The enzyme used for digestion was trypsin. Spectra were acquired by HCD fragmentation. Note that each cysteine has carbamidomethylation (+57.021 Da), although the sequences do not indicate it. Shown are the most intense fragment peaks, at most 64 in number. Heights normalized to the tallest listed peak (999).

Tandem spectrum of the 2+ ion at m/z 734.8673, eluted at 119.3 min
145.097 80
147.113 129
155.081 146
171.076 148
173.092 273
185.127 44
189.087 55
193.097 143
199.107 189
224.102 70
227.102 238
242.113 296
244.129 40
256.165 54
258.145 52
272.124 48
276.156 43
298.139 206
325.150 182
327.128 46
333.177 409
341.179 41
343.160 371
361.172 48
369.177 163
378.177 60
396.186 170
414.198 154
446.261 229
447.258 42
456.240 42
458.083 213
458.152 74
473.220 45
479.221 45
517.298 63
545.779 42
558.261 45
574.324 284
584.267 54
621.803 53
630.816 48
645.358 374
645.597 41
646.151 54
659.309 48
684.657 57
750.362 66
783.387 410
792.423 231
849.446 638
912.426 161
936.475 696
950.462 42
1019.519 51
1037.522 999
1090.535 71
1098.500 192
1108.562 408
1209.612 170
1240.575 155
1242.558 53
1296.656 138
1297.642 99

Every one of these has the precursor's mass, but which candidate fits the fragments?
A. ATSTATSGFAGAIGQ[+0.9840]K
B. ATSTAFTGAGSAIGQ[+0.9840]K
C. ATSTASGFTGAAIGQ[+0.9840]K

Answer: A

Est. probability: 99%
Fragment ions: 147.11 is y1, 276.16 is y2, 333.18 is y3, 446.26 is y4, 517.30 is y5, 574.32 is y6, 645.36 is y7, 792.42 is y8, 849.45 is y9, 936.48 is y10, 1037.52 is y11, 1108.56 is y12, 1209.61 is y13, 1296.66 is y14, 173.09 is b2, 361.17 is b4, 258.15 is y2-H2O, 1019.52 is y11-H2O, 545.78 is y12-H2O(2+), 155.08 is b2-H2O, 242.11 is b3-H2O, 343.16 is b4-H2O, 414.20 is b5-H2O, 145.10 is a2, 171.08 is int. TS-H2O, 185.13 is int. AI, 189.09 is int. TS